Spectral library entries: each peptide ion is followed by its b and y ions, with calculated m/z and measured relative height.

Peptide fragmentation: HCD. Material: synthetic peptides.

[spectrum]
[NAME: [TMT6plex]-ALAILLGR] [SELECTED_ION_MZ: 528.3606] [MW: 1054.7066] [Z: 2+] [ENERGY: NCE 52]
[755.514,200] y7
[711.497,400] b5
[642.430,300] y6
[598.413,2800] b4
[571.393,300] y5
[485.328,9999] b3
[458.309,600] y4
[414.291,5600] b2
[345.224,900] y3
[301.207,5898] b1
[232.140,1600] y2
[175.119,6201] y1

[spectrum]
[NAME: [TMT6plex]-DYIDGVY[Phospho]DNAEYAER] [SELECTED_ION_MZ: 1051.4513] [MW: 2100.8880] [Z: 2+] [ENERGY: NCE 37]
[1757.705,400] y14
[1564.641,300] b11
[1481.558,800] y12
[1435.598,300] b10
[1366.531,3601] y11
[1364.561,400] b9
[1250.518,1000] b8
[1210.441,500] y9
[1135.491,400] b7
[967.412,600] y8
[892.461,3000] b6
[852.385,5200] y7
[793.393,2700] b5
[738.342,1200] y6
[736.371,9501] b4
[667.305,800] y5
[621.345,3300] b3
[538.262,3701] y4
[508.260,6000] b2
[375.199,1400] y3
[345.197,9999] b1
[304.162,800] y2
[175.119,5600] y1

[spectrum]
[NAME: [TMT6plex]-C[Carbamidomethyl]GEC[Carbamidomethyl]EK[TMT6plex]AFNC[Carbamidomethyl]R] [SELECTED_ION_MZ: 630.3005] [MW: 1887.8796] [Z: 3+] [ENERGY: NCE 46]
[1313.629,300] y8
[1024.556,700] y6
[865.338,4599] b5
[857.891,1400] b10^2+
[777.876,600] b9^2+
[750.350,1000] y10^2+
[736.296,3798] b4
[720.854,700] b8^2+
[667.298,4599] y5
[657.318,1000] y8^2+
[647.320,3701] b7^2+
[611.802,5898] b6^2+
[596.261,3000] y4
[576.265,8398] b3
[512.782,1200] y6^2+
[449.193,2300] y3
[447.222,3899] b2
[390.201,5297] b1
[335.150,3000] y2
[175.119,9999] y1

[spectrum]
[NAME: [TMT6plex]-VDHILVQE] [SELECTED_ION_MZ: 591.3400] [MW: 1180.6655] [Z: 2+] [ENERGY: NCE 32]
[906.561,2300] b6
[807.493,4599] b5
[694.409,5000] b4
[581.324,8998] b3
[517.813,1100] b7^2+
[488.271,300] y4
[453.784,3601] b6^2+
[444.266,1700] b2
[404.250,9701] b5^2+
[375.187,700] y3
[347.708,9999] b4^2+
[329.239,300] b1
[276.119,2700] y2

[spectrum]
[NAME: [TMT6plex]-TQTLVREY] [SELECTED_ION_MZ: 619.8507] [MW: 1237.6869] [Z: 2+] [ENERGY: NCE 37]
[908.484,2300] y7
[780.425,1600] y6
[772.477,4099] b5
[679.377,1100] y5
[673.408,9999] b4
[566.293,1100] y4
[560.324,9101] b3
[529.314,3100] b7^2+
[467.225,1400] y3
[464.793,5800] b6^2+
[459.276,3300] b2
[331.218,2700] b1
[311.124,300] y2
[182.081,1500] y1

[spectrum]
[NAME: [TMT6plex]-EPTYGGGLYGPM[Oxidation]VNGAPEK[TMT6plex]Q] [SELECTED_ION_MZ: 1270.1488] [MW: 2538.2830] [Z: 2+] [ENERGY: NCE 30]
[1372.709,1428] y11
[1315.688,1428] y10
[1224.610,2856] b10
[1197.114,2142] b19^2+
[1167.588,3571] b9
[1091.046,2142] y19^2+
[1071.600,714] y8
[1004.525,2856] b8
[972.531,2856] y7
[891.441,714] b7
[858.488,2856] y6
[801.467,1428] y5
[777.398,1428] b5
[730.430,9999] y4
[720.377,1428] b4
[504.334,1428] y2
[359.213,5000] b1

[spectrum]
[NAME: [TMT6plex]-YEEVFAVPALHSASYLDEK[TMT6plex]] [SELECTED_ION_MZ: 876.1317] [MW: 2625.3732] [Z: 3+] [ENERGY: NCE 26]
[1348.735,1800] b10
[1278.653,3000] y9
[1235.651,2300] b9
[1141.594,4799] y8
[1067.561,8197] b7
[1061.538,2700] b17^2+
[1054.562,3401] y7
[983.525,3601] y6
[968.493,4799] b6
[939.004,2300] y15^2+
[897.456,2400] b5
[865.951,3300] b14^2+
[822.435,2400] b13^2+
[786.917,3601] b12^2+
[780.417,9501] y12^2+
[750.387,2300] b4
[743.401,9999] b11^2+
[733.429,2700] y4
[639.830,8300] y9^2+
[620.345,2600] y3
[505.318,3601] y2
[376.276,3501] y1

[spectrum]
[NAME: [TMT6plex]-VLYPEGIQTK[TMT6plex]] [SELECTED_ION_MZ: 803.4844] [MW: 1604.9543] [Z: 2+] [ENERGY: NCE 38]
[1277.730,900] y9
[1230.693,100] b9
[1164.646,1200] y8
[1129.646,300] b8
[1001.587,6000] b7
[904.530,500] y6
[888.503,700] b6
[831.481,600] b5
[775.488,2099] y5
[718.466,500] y4
[605.386,7997] b3
[582.827,200] y8^2+
[501.295,600] y7^2+
[477.323,2600] y2
[442.323,9999] b2
[376.276,2600] y1
[329.239,9301] b1

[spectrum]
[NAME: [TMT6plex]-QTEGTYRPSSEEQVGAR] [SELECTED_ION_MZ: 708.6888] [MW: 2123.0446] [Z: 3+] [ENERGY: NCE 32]
[1059.506,9999] y10
[975.474,3750] b16^2+
[962.454,1250] y9
[939.955,5000] b15^2+
[911.444,3750] b14^2+
[883.919,5000] y16^2+
[875.422,1250] y8
[861.910,6249] b13^2+
[833.395,1250] y15^2+
[797.881,5000] b12^2+
[768.874,8749] y14^2+
[746.388,3750] b5
[733.360,3750] b11^2+
[659.347,2500] y6
[588.319,3750] b3
[533.280,9999] b7^2+
[530.305,1250] y5
[530.257,1250] y10^2+
[358.229,2500] b1
[175.119,3750] y1

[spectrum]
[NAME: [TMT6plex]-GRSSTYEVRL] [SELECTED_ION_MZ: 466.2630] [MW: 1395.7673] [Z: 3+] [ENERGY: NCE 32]
[1010.510,200] b7
[954.489,200] y8
[867.457,300] y7
[780.425,600] y6
[679.377,1800] y5
[555.799,1100] y9^2+
[555.293,1800] b8^2+
[516.314,1999] y4
[505.759,9999] b7^2+
[441.238,1400] b6^2+
[387.271,4299] y3
[359.706,400] b5^2+
[340.192,300] y5^2+
[309.182,300] b4^2+
[288.203,300] y2
[287.192,100] b1
[265.666,500] b3^2+
[222.150,1100] b2^2+
[132.102,400] y1

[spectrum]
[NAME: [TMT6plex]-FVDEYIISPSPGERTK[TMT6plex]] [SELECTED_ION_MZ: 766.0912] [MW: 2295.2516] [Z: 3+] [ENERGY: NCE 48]
[1413.826,100] y11
[1300.742,300] y10
[1187.658,600] y9
[1100.626,800] y8
[1003.573,200] y7
[996.524,800] b6
[916.541,600] y6
[883.440,3701] b5
[720.377,8798] b4
[633.424,600] y3
[594.333,300] y9^2+
[591.334,9999] b3
[550.817,300] y8^2+
[477.323,2400] y2
[476.307,2500] b2
[458.774,400] y6^2+
[377.239,6098] b1
[376.276,2700] y1
[317.216,300] y3^2+

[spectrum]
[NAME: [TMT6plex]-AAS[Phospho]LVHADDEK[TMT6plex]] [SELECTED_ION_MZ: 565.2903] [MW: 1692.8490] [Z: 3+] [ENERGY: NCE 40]
[943.468,1400] y6
[806.409,9999] y5
[751.395,1100] b5
[735.372,8300] y4
[620.345,5698] y3
[578.314,400] y8^2+
[505.318,8700] y2
[472.238,5698] y6^2+
[376.276,6401] y1
[372.244,2800] b2
[301.207,2500] b1

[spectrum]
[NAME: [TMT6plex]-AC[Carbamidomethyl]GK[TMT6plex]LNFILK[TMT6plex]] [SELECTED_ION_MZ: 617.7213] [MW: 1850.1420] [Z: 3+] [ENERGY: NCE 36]
[976.639,2727] y6
[863.555,3635] y5
[775.978,4545] y9^2+
[749.512,3635] y4
[738.444,4545] b9^2+
[695.963,2727] y8^2+
[681.902,7270] b8^2+
[625.360,9999] b7^2+
[602.444,3635] y3
[551.826,7270] b6^2+
[494.804,3635] b5^2+
[489.360,9091] y2
[461.238,909] b2
[438.262,4545] b4^2+
[376.276,9999] y1
[301.207,2727] b1

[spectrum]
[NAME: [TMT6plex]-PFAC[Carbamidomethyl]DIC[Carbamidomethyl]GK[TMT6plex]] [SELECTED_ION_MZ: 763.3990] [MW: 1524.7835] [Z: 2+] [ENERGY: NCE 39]
[1199.575,900] y8
[1052.507,1500] y7
[981.469,1200] y6
[933.470,1500] b6
[820.386,9999] b5
[706.412,5097] y4
[705.359,1600] b4
[593.328,6201] y3
[545.328,3899] b3
[474.291,5200] b2
[433.297,4099] y2
[376.276,7099] y1